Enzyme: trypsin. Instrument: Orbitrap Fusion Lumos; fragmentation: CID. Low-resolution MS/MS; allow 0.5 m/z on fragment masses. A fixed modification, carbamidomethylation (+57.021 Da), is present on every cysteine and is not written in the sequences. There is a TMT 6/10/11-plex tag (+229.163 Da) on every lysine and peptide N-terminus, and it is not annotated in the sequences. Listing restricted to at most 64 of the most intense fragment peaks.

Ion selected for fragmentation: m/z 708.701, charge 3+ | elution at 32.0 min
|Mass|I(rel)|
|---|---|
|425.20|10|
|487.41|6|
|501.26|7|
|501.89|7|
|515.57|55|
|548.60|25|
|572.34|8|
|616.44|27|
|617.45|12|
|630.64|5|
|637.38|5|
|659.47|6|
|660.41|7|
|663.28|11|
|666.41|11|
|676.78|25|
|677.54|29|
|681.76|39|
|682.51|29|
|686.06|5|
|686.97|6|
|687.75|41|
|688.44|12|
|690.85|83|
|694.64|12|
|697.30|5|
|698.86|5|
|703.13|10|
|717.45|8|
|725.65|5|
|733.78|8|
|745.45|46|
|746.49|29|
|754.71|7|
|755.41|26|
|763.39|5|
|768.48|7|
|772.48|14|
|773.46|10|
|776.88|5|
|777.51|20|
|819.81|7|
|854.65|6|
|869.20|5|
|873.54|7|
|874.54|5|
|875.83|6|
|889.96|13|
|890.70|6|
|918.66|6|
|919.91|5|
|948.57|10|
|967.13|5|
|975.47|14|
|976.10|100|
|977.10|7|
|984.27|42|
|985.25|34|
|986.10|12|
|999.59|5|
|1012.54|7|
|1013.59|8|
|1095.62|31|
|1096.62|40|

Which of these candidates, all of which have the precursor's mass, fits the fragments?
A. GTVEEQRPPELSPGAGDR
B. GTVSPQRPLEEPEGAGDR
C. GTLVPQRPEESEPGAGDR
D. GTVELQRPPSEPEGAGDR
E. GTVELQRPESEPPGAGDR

A: GTVEEQRPPELSPGAGDR.

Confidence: very high
Fragment assignments: 690.85 (y13^2), 515.57 (b7^2), 745.45 (b5), 1095.62 (y11), 616.44 (b4), 548.60 (y11^2), 676.78 (b10^2), 772.48 (y8), 975.47 (b17^2), 889.96 (b15^2), 617.45 (b4 M+1), 703.13 (p-H2O^3), 717.45 (a5), 572.34 (y6), 873.54 (b6), 659.47 (y7), 487.41 (b3), 869.20 (y16^2), 874.54 (b6 M+1)